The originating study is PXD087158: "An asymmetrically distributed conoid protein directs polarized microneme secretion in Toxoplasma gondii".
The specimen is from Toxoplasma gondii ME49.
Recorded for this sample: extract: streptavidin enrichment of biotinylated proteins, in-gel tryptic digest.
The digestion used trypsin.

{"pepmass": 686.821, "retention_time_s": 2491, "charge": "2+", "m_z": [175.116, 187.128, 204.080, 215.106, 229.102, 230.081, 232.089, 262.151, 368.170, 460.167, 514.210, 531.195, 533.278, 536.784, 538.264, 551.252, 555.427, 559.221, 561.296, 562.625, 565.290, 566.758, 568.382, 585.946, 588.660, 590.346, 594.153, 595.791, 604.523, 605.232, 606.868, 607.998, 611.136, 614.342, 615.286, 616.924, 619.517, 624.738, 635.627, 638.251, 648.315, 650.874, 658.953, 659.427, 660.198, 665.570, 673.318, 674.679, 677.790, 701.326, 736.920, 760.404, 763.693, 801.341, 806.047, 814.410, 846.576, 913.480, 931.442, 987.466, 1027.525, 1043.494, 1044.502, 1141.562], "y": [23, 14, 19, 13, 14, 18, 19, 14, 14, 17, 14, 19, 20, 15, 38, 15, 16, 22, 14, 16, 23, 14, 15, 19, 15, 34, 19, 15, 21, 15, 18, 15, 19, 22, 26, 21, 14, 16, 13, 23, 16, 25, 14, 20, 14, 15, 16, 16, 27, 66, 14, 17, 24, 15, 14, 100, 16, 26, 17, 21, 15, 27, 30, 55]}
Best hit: AC(+57.02)NNVLYFESR, 0.99
Chemical formula: C59H89N17O19S; Monoisotopic mass: 1371.6241 Da; Intensity explained: 28%; Source protein: Brix domain-containing protein (TGME49_222000, S8GJK5); Residues: 283-293; Species: Toxoplasma gondii; Observed mass: 1371.627 Da; Order not fixed by the main ion series: A1-C2, F8-E9
Fragment ions:
175.116: y1
262.151: y2
538.264: y4
701.326: y5
814.410: y6
913.480: y7
1027.525: y8
1141.562: y9
460.167: b4
204.080: a2